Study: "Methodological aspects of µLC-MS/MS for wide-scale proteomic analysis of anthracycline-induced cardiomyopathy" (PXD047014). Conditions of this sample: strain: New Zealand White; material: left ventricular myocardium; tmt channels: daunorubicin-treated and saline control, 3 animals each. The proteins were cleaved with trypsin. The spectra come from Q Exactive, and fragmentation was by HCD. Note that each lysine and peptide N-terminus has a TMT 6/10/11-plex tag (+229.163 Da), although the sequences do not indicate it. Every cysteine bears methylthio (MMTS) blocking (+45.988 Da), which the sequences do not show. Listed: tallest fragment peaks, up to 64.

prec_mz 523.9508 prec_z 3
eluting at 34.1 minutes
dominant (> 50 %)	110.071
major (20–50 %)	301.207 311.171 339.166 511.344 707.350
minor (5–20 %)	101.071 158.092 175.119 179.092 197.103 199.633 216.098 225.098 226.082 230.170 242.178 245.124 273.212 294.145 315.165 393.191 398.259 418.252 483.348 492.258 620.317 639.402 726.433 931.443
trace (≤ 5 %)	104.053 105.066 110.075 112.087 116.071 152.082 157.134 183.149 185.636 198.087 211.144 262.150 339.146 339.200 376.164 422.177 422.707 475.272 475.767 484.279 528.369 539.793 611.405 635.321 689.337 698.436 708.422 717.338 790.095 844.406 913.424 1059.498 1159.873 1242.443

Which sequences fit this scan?
APLQSHSQVMSR
Assignment confidence: 0.99
Other candidates: n/a

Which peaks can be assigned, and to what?
175.119: y1+ | 262.150: y2+ | 393.191: y3+ | 492.258: y4+ | 620.317: y5+ | 707.350: y6+ | 844.406: y7+ | 422.707: y7++ | 931.443: y8+ | 1059.498: y9+ | 635.321: y11++ | 301.207: b1+ | 398.259: b2+ | 511.344: b3+ | 639.402: b4+ | 726.433: b5+ | 475.767: b7++ | 539.793: b8++ | 158.092: y1-NH3+ | 245.124: y2-NH3+ | 376.164: y3-NH3+ | 689.337: y6-H2O+ | 913.424: y8-H2O+ | 708.422: b5-H2O+ | 273.212: a1+ | 483.348: a3+ | 611.405: a4+ | 698.436: a5+ | 183.149: int PL-CO | 197.103: int SH-CO | 198.087: int QS-H2O | 211.144: int PL | 216.098: int QS | 225.098: int SH | 315.165: int SQV | 339.200: int PLQ | 101.071: immonium Q | 104.053: immonium M | 110.071: immonium H | 112.087: immonium R-NH3 | 230.170: tag ion

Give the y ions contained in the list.
y1, y2, y3, y4, y5, y6, y7, y8, y9 and y11.